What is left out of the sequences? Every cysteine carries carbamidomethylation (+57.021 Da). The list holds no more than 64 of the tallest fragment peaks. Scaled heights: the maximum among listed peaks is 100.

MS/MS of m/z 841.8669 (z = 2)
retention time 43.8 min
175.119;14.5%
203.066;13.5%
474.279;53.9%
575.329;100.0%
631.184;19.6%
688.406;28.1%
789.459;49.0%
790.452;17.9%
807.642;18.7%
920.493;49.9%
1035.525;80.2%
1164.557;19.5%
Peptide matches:
1) DSSDNEDMTITGGGKR, probability 99%
Molecular formula: C64H107N21O30S
Calculated monoisotopic mass: 1681.7213 Da
Intensity explained: 92%
Bonds covered: 9 of 15
Protein: Probable porin (PA3038, Q9HZH0)
Location: 184-199
Species: Pseudomonas aeruginosa
Precursor neutral mass: 1681.719 Da
Explained peaks:
175.119;14.5% = y1
203.066;13.5% = b2
474.279;53.9% = y5
575.329;100.0% = y6
631.184;19.6% = b6-NH3
688.406;28.1% = y7
789.459;49.0% = y8
790.452;17.9% = n/a
807.642;18.7% = n/a
920.493;49.9% = y9
1035.525;80.2% = y10
1164.557;19.5% = y11

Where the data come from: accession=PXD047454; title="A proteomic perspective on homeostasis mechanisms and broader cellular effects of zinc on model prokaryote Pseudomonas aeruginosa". The analysed material came from Pseudomonas aeruginosa PAO1. Cell pellets lysed in HEPES/SDS, benzonase, DTT/iodoacetamide, magnetic bead (SP3-like) clean-up, trypsin digestion; C18 nanoLC 240-min gradient on Q Exactive, DDA top10 and DIA 24 m/z windows. The sample: material: cells; medium: M9 minimal medium; time: 16 h (mid-log phase). For digestion, trypsin was used. Instrument of acquisition: Q Exactive.